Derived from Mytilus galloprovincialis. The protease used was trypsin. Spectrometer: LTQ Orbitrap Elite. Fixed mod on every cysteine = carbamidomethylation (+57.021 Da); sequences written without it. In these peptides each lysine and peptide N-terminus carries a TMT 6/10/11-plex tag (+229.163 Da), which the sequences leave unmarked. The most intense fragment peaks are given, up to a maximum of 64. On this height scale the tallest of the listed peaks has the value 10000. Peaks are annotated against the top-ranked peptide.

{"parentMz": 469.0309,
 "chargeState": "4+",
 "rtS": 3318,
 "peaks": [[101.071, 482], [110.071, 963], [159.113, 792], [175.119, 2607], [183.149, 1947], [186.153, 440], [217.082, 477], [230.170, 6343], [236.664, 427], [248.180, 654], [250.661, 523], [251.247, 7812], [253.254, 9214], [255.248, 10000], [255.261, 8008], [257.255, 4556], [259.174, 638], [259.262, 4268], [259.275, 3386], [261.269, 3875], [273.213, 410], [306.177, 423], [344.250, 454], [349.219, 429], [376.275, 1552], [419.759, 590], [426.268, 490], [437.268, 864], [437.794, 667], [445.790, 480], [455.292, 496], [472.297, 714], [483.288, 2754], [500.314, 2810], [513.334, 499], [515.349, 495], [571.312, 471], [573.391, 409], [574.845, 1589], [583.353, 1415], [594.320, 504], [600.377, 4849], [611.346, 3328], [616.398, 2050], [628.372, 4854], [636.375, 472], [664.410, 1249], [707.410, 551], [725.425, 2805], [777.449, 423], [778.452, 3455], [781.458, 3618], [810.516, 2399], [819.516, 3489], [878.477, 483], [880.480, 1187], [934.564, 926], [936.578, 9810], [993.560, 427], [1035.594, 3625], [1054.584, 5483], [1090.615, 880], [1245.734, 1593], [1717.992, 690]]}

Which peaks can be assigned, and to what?
175.119 -> y1 +R, 1035.594 -> y7, 574.845 -> y8++ +I, 1245.734 -> y9 +P, 500.314 -> b3 +RGG, 250.661 -> b3++, 628.372 -> b4 +Q, 725.425 -> b5 +P, 419.759 -> b6++ +I, 1054.584 -> b8 +TD, 571.312 -> b9++ +S, 515.349 -> y2-NH3, 616.398 -> y3-NH3, 426.268 -> b2-NH3, 483.288 -> b3-NH3, 611.346 -> b4-NH3, 306.177 -> b4-NH3++, 707.410 -> b5-H2O, 600.377 -> a4, 101.071 -> Imm-Q, 230.170 -> cleaved tag

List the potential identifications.
RGGQPITDSVTKR - 0.99

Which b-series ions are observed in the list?
b3, b4, b5, b6, b8 and b9.

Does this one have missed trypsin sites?
The missed-cleavage count is 2, with no cut after R1 and K12.

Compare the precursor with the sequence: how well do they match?
Since the calculated m/z is 469.0309, the error works out to -0.1 ppm.

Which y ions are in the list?
y1, y7, y8 and y9.